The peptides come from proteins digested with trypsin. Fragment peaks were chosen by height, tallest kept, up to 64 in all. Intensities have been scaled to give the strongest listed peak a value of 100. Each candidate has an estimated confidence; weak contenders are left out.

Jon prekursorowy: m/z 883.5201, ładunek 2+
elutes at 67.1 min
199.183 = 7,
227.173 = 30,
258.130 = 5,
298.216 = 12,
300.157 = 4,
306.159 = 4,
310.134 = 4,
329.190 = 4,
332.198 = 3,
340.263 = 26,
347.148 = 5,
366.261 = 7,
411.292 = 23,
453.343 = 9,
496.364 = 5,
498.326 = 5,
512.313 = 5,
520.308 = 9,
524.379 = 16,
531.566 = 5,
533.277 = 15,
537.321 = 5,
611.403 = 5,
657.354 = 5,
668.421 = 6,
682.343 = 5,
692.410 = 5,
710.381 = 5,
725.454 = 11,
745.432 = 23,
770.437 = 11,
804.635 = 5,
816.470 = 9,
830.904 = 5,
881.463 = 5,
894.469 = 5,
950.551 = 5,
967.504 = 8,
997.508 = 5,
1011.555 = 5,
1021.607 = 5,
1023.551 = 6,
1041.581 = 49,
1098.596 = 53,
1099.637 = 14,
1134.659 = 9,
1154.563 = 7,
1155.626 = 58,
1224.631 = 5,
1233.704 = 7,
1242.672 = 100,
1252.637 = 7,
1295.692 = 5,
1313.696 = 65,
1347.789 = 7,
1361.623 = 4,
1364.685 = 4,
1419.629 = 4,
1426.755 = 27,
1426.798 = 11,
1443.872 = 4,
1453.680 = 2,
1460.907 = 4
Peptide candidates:
* LIILASGGPQALVNIMR (99%)
Mods: none; Intensity explained: 72%; Bonds covered: 12 of 16
What each peak is: {"a2": 199.183, "b2": 227.173, "y2": 306.159, "b3": 340.263, "internal IILA": 411.292, "b4": 453.343, "b5": 524.379, "y4": 533.277, "b6": 611.403, "y13 2+": 657.354, "b7": 668.421, "b8": 725.454, "y6": 745.432, "y15 2+": 770.437, "y7": 816.470, "b10": 950.551, "b11": 1021.607, "y9": 1041.581, "y10": 1098.596, "y11": 1155.626, "y12-H2O": 1224.631, "y12": 1242.672, "y13-H2O": 1295.692, "y13": 1313.696, "b14": 1347.789, "y14": 1426.798, "b15-NH3": 1443.872, "b15": 1460.907}